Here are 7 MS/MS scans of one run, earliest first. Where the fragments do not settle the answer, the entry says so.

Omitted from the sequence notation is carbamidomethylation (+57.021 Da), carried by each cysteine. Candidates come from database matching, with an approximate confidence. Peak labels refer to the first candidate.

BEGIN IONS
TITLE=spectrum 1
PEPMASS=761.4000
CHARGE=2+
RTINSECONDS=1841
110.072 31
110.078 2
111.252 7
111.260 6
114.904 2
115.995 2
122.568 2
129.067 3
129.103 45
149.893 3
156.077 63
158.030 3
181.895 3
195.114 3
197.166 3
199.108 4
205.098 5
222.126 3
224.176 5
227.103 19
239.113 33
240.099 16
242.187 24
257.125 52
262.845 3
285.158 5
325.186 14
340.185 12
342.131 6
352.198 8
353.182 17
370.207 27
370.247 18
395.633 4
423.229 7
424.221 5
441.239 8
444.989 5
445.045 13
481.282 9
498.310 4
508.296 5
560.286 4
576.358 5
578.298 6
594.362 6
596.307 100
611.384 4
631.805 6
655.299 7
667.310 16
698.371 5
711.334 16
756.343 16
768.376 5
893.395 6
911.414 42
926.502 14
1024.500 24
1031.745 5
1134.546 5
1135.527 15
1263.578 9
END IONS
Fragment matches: 156.08 y1 +H; 257.13 y2 +T; 370.21 y3 +L; 596.31 y5 +PE; 711.33 y6 +D; 911.41 y8 +AE; 1024.50 y9 +I; 242.19 b2 +LK; 370.25 b3 +Q; 498.31 b4 +Q; 611.38 b5 +I; 926.50 b8 +AED; 239.11 y2-H2O; 352.20 y3-H2O; 578.30 y5-H2O; 1134.55 y10-H2O; 1135.53 y10-NH3; 631.81 y11-H2O++; 224.18 b2-H2O; 481.28 b4-NH3; 594.36 b5-NH3; 199.11 internal PE-CO; 227.10 internal PE; 342.13 internal EDP; 441.24 internal PELT; 110.07 immonium H
Shortlist:
1. LKQQIAEDPELTH 98%

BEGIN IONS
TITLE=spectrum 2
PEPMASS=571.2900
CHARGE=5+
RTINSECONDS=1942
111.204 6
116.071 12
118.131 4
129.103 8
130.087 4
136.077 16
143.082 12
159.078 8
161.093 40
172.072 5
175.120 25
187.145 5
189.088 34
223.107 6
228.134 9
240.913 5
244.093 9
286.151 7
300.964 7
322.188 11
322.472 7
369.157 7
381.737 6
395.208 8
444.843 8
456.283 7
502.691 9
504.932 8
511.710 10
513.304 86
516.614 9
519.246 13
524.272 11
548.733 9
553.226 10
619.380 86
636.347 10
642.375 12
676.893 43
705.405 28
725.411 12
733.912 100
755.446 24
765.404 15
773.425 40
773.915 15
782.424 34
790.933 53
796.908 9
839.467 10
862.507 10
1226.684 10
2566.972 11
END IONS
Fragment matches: 175.12 y1 +R; 642.38 y5; 456.28 y7++ +LR; 513.30 y8++ +N; 619.38 y10++ +VI; 676.89 y11++ +D; 705.41 y12++ +G; 733.91 y13++ +G; 790.93 y14++ +N; 189.09 b2 +TS; 286.15 y2-NH3; 782.42 y14-NH3++; 161.09 a2; 159.08 internal GT; 172.07 internal NG; 228.13 internal LN
Shortlist:
1. TSGGSHSGQNSGTLNGGDVINLRPNKQR selected as M+1 80%
2. TSGGSHSGQN[Deamidated]SGTLNGGDVINLRPNKQR 5%

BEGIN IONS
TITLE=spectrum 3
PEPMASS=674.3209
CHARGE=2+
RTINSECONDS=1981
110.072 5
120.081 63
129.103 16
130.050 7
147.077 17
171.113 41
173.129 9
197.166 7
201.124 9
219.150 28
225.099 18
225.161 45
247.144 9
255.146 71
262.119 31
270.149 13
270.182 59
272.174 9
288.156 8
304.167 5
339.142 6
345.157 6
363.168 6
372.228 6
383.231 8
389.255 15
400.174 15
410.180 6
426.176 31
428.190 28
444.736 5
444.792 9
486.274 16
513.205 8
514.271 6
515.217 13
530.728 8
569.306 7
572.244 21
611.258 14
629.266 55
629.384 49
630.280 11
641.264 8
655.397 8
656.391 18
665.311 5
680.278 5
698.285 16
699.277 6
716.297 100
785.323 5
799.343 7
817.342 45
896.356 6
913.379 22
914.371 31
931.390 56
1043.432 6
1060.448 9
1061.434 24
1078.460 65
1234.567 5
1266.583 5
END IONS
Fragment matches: 147.08 y1 +Q; 428.19 y4 +HSG; 515.22 y5 +S; 572.24 y6 +G; 629.27 y7 +G; 716.30 y8 +S; 817.34 y9 +T; 931.39 y10 +N; 1078.46 y11 +F; 171.11 b2 +IG; 270.18 b3 +V; 130.05 y1-NH3; 410.18 y4-H2O; 611.26 y7-H2O; 698.29 y8-H2O; 699.28 y8-NH3; 799.34 y9-H2O; 400.17 y9-H2O++; 913.38 y10-H2O; 914.37 y10-NH3; 1060.45 y11-H2O; 1061.43 y11-NH3; 530.73 y11-H2O++; 514.27 b5-NH3; 665.31 prec-H2O++; 219.15 internal VF-CO; 225.10 internal SH; 247.14 internal VF; 262.12 internal FN; 304.17 internal GVF; 339.14 internal GGSH; 345.16 internal FNT-H2O; 363.17 internal FNT; 110.07 immonium H; 120.08 immonium F
Shortlist:
1. IGVFNTSGGSHSGQ 99%

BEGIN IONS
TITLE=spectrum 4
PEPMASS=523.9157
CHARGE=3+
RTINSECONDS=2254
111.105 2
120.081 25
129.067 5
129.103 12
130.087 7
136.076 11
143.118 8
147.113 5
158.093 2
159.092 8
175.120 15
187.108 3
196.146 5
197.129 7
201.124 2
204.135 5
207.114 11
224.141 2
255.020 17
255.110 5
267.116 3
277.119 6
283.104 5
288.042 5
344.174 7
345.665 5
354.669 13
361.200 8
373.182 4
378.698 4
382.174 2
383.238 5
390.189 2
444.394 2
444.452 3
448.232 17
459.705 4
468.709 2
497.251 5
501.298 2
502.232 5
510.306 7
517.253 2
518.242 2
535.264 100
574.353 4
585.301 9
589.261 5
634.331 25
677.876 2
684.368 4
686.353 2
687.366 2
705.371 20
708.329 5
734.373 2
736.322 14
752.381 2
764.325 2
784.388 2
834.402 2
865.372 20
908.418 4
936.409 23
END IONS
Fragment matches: 175.12 y1 +R; 361.20 y2 +W; 448.23 y3 +S; 535.26 y4 +S; 634.33 y5 +V; 705.37 y6 +A; 373.18 b3 +TDR; 502.23 b4 +E; 589.26 b5 +S; 736.32 b6 +F; 865.37 b7 +E; 936.41 b8 +A; 468.71 b8++; 518.24 b9++ +V; 158.09 y1-NH3; 344.17 y2-NH3; 517.25 y4-H2O; 687.37 y6-H2O; 459.71 b8-H2O++; 708.33 a6; 908.42 a8; 187.11 internal VS; 277.12 internal FE; 120.08 immonium F; 159.09 immonium W
Shortlist:
1. TDRESFEAVSSWR 99%

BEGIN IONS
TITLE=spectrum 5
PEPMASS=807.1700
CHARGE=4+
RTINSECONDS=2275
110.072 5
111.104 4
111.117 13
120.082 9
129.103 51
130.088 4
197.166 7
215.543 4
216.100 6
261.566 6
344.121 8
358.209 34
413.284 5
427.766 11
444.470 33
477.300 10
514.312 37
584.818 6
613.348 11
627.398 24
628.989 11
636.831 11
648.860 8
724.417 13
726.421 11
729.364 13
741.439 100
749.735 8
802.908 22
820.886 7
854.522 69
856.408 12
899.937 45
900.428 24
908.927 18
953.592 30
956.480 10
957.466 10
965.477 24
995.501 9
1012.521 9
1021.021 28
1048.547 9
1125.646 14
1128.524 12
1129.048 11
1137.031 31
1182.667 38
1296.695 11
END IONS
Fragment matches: 358.21 y3 +PNK; 514.31 y4 +R; 627.40 y5 +L; 741.44 y6 +N; 854.52 y7 +I; 427.77 y7++; 953.59 y8 +V; 477.30 y8++; 1125.65 y10 +GD; 1182.67 y11 +G; 1296.70 y12 +N; 648.86 y12++; 1021.02 y20++; 995.50 y30+++; 1048.55 b11; 636.83 b13++ +HS; 729.36 b15++ +GQ; 908.93 b19++; 965.48 b20++ +L; 1137.03 b24++; 129.10 y1-H2O; 130.09 y1-NH3; 724.42 y6-NH3; 1012.52 y20-NH3++; 820.89 b17-H2O++; 899.94 b19-H2O++; 900.43 b19-NH3++; 956.48 b20-H2O++; 1128.52 b24-NH3++; 802.91 prec-NH3++++; 216.10 internal NT; 344.12 internal NGGD; 110.07 immonium H; 120.08 immonium F
Shortlist:
1. KIGVFNTSGGSHSGQNSGTLNGGDVINLRPNK 99%

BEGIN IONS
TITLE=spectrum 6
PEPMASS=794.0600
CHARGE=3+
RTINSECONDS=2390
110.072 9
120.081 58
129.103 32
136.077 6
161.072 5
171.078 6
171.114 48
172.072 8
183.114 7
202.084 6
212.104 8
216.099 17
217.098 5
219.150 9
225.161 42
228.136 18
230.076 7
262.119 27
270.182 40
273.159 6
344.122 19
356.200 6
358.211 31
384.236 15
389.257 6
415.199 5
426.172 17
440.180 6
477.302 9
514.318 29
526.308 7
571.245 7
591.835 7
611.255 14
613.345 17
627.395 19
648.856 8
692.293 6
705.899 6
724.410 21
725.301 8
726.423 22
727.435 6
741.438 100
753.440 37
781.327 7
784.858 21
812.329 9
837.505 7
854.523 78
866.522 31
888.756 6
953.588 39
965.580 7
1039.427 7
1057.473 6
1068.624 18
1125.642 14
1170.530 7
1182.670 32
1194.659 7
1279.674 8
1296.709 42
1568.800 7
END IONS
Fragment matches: 358.21 y3 +PNK; 514.32 y4 +R; 627.40 y5 +L; 741.44 y6 +N; 854.52 y7 +I; 953.59 y8 +V; 477.30 y8++; 1068.62 y9 +D; 1125.64 y10 +G; 1182.67 y11 +G; 591.84 y11++; 1296.71 y12 +N; 648.86 y12++; 202.08 b3 +GGS; 426.17 b5 +HS; 611.26 b7 +GQ; 725.30 b8 +N; 812.33 b9 +S; 129.10 y1-H2O; 724.41 y6-NH3; 837.51 y7-NH3; 526.31 y9-NH3++; 1279.67 y12-NH3; 161.07 b4-H2O++; 172.07 internal NG; 212.10 internal PN; 228.14 internal LN; 230.08 internal GGD; 344.12 internal NGGD; 384.24 internal NLR; 110.07 immonium H
Shortlist:
1. GGSHSGQNSGTLNGGDVINLRPNK selected as M+1 35%
2. GGSHSGQNSGTLN[Deamidated]GGDVINLRPNK 30%
3. GGSHSGQN[Deamidated]SGTLNGGDVINLRPNK 20%

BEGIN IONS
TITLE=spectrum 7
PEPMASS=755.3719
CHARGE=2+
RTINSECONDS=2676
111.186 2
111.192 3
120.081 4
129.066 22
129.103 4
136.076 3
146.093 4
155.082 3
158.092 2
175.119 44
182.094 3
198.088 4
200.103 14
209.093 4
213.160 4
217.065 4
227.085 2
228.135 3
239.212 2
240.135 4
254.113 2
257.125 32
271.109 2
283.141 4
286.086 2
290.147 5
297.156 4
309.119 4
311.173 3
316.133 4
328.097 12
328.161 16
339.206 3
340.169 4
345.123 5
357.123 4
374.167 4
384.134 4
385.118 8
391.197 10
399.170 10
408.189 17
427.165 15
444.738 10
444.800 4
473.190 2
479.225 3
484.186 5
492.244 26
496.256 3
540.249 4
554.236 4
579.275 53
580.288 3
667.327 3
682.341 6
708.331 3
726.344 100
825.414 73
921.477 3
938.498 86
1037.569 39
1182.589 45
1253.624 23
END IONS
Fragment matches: 175.12 y1 +R; 290.15 y2 +D; 391.20 y3 +T; 492.24 y4 +T; 579.28 y5 +S; 726.34 y6 +F; 825.41 y7 +V; 938.50 y8 +L; 1037.57 y9 +V; 158.09 y1-NH3; 374.17 y3-NH3; 708.33 y6-H2O; 921.48 y8-NH3; 554.24 b5-H2O; 667.33 b6-H2O; 200.10 internal QA; 213.16 internal VL; 120.08 immonium F
Shortlist:
1. [Acetyl]-AQACVLVFSTTDR 98%

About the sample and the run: The sample material stems from Homo sapiens. Fragmentation = HCD.